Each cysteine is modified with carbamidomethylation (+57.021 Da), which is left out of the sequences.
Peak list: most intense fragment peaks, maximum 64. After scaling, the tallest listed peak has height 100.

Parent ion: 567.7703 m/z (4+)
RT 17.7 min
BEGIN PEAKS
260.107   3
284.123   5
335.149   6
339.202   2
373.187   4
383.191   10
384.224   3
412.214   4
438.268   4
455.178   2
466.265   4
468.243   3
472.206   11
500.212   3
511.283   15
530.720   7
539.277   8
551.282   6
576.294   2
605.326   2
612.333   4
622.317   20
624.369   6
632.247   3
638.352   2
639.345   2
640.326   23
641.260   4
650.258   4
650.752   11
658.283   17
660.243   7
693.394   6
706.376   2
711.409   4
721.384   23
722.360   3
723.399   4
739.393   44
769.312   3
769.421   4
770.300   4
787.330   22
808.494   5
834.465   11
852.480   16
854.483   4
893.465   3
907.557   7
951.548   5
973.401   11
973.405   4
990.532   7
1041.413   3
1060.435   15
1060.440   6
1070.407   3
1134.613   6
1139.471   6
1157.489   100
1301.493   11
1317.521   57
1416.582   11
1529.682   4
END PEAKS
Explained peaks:
m/z 335.149: y2
m/z 472.206: y3
m/z 658.283: y4
m/z 787.330: y5
m/z 973.405: y6
m/z 1060.440: y7
m/z 530.720: y7++
m/z 1157.489: y8
m/z 1317.521: y9
m/z 1416.582: y10
m/z 1529.682: y11
m/z 640.326: b6
m/z 739.393: b7
m/z 852.480: b8
m/z 951.548: b9
m/z 455.178: y3-NH3
m/z 641.260: y4-NH3
m/z 769.312: y5-H2O
m/z 770.300: y5-NH3
m/z 1139.471: y8-H2O
m/z 650.258: y9-H2O++
m/z 650.752: y9-NH3++
m/z 339.202: b3-H2O
m/z 551.282: b5-H2O
m/z 622.317: b6-H2O
m/z 721.384: b7-H2O
m/z 722.360: b7-NH3
m/z 834.465: b8-H2O
m/z 612.333: a6
m/z 260.107: internal VC
m/z 284.123: internal PDA
m/z 373.187: internal IVC
m/z 383.191: internal PDAV
m/z 412.214: internal KPDA
m/z 500.212: internal PSWE
Plausible peptides:
- EVKPDAVIVCPSWEWHCR - 0.99
Mods: only the fixed ones
Molecular formula: C101H150N28O28S2
Matched intensity: 75%
Bond coverage: 11 of 17
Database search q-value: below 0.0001
Observed mass: 2267.052 Da

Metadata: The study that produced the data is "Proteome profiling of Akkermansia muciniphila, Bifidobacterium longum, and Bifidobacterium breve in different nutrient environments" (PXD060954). Source species: Akkermansia muciniphila ATCC BAA-835. Recorded for this sample: strain: ATCC BAA-835; treatment: monoculture; medium: BHI base medium; material: cell pellet; time: 24 h. Enzyme used for proteolysis: trypsin. MS/MS acquired on timsTOF Pro.